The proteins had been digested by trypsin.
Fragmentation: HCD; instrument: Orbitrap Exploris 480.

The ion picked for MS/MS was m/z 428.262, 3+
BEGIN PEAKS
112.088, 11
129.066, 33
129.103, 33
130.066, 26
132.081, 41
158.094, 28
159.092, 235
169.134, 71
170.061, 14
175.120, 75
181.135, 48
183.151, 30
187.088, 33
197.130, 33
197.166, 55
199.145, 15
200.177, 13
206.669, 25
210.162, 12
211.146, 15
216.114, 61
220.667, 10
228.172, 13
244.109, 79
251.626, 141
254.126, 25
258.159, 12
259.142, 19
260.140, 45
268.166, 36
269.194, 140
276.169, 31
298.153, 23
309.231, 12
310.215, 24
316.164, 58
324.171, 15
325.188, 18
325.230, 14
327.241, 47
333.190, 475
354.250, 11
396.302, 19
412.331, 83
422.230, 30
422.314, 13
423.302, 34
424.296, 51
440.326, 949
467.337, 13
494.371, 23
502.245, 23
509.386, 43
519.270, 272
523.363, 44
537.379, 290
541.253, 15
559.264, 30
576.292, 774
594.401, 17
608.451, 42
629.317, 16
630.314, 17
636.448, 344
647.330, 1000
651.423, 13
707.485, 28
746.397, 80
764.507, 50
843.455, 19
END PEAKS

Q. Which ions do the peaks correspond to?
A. y1 at 175.120 | y2 at 276.169 | y3 at 333.190 | y4 at 519.270 | y4++ at 260.140 | y5 at 576.292 | y6 at 647.330 | y6++ at 324.171 | y7 at 746.397 | y8 at 843.455 | y8++ at 422.230 | b2 at 228.172 | b3 at 327.241 | b4 at 440.326 | b4++ at 220.667 | b5 at 537.379 | b5++ at 269.194 | b6 at 636.448 | b7 at 707.485 | b7++ at 354.250 | b8 at 764.507 | y1-NH3 at 158.094 | y2-H2O at 258.159 | y2-NH3 at 259.142 | y3-NH3 at 316.164 | y4-NH3 at 502.245 | y4-NH3++ at 251.626 | y5-NH3 at 559.264 | y6-H2O at 629.317 | b2-H2O at 210.162 | b2-NH3 at 211.146 | b3-H2O at 309.231 | b3-NH3 at 310.215 | b4-H2O at 422.314 | b4-NH3 at 423.302 | a2 at 200.177 | a4 at 412.331 | a5 at 509.386 | a6 at 608.451 | int AG at 129.066 | int PV-CO at 169.134 | int PV at 197.130 | int VV at 199.145 | int GW-CO at 216.114 | int GW at 244.109 | int PVA at 268.166 | int PVAG at 325.188 | Imm-R-NH3 at 112.088 | Imm-W at 159.092

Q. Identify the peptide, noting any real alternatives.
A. KVVIPVAGWGTR [0.99]

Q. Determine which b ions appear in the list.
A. b2, b3, b4, b5, b6, b7 and b8.

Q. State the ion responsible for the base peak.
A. The peak at m/z 647.330 is assigned to y6, which represents the last 6 residues (AGWGTR), charge 1+.